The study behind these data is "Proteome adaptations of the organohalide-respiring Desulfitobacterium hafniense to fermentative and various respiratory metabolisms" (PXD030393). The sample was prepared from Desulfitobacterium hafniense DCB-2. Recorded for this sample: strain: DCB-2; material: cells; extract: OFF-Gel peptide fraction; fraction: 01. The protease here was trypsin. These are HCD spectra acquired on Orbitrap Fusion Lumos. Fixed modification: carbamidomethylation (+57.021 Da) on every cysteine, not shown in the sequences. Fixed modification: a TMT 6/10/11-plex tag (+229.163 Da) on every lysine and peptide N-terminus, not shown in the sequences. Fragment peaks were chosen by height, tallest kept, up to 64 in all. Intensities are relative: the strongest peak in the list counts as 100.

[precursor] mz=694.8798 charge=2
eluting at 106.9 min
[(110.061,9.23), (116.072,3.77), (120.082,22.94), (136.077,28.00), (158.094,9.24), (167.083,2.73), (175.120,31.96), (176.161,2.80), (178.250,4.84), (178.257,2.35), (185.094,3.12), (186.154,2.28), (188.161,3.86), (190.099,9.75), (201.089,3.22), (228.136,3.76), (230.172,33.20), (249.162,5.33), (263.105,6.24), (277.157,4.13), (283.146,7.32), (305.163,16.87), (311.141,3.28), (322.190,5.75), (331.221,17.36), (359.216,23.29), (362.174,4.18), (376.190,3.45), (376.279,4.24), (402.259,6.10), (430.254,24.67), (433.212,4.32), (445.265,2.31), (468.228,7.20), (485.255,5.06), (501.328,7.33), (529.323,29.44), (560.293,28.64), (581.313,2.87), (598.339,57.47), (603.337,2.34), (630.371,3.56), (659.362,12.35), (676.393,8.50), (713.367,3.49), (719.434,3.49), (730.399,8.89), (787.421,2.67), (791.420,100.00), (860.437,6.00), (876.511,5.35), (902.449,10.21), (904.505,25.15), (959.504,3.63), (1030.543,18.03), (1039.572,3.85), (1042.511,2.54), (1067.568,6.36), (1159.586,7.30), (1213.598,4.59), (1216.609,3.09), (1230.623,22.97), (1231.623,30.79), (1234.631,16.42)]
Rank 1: EAVFDLYFR (confidence 99%)
Formula: C64[13C]4H98N13[15N]O17
Calculated mass: 1387.7339 Da
Share of listed intensity explained: 72%
Cleavages seen: 8 of 8
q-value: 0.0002
Residues the ladder does not order: none
What each peak is:
m/z 175.12: y1
m/z 322.19: y2
m/z 485.26: y3
m/z 598.34: y4
m/z 713.37: y5
m/z 860.44: y6
m/z 959.50: y7
m/z 1030.54: y8
m/z 359.22: b1
m/z 430.25: b2
m/z 529.32: b3
m/z 676.39: b4
m/z 791.42: b5
m/z 904.51: b6
m/z 1067.57: b7
m/z 158.09: y1-17
m/z 305.16: y2-17
m/z 468.23: y3-17
m/z 581.31: y4-17
m/z 331.22: a1
m/z 402.26: a2
m/z 501.33: a3
m/z 876.51: a6
m/z 1039.57: a7
m/z 249.16: int LY-28
m/z 263.11: int FD
m/z 277.16: int LY
m/z 283.15: int YF-28
m/z 311.14: int YF
m/z 362.17: int VFD
m/z 376.19: int FDL
m/z 433.21: int AVFD
m/z 120.08: immonium F
m/z 136.08: immonium Y
m/z 230.17: intact tag